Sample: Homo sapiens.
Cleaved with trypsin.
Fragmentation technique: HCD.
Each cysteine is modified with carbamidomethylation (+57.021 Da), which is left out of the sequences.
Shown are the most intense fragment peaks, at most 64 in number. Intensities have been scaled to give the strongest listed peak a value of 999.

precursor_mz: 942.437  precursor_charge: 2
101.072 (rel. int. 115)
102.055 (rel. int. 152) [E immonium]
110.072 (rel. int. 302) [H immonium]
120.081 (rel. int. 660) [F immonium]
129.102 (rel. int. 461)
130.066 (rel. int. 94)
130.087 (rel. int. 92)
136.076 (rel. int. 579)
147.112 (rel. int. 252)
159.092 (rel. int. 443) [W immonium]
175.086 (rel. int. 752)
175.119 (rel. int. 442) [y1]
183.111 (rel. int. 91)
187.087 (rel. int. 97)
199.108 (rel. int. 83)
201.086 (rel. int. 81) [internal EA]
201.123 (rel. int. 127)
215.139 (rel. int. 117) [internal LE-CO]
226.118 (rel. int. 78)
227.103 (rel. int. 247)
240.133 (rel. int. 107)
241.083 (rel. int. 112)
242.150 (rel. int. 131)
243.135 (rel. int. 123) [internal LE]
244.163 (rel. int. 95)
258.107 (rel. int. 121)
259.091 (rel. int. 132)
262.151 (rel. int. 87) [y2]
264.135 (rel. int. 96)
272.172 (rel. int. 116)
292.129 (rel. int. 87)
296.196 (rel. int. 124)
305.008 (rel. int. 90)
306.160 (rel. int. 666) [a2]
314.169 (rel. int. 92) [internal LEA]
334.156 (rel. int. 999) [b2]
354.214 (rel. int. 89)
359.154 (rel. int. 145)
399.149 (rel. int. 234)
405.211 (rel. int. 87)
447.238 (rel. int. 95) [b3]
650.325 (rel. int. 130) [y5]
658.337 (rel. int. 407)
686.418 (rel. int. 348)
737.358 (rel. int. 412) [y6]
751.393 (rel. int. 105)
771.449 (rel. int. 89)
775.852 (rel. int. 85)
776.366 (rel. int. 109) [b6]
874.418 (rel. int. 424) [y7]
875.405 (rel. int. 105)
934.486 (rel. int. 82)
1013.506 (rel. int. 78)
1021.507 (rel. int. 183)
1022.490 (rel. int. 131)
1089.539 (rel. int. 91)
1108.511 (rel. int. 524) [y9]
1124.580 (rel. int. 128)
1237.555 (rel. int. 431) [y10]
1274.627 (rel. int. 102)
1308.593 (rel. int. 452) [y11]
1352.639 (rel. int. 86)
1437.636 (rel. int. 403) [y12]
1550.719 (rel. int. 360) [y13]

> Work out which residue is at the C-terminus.
That is arginine (R).

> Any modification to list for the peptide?
No.

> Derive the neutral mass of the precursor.
1882.859 Da, i.e. (m/z − 1.00728) × 2.

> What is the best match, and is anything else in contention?
#1 FWLEAESFHSTTWSR	confident, 99%

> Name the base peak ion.
m/z 334.156 corresponds to b2, i.e. the first 2 residues (FW), charge 1+.

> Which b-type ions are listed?
b2, b3 and b6.

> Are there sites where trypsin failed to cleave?
No site was missed.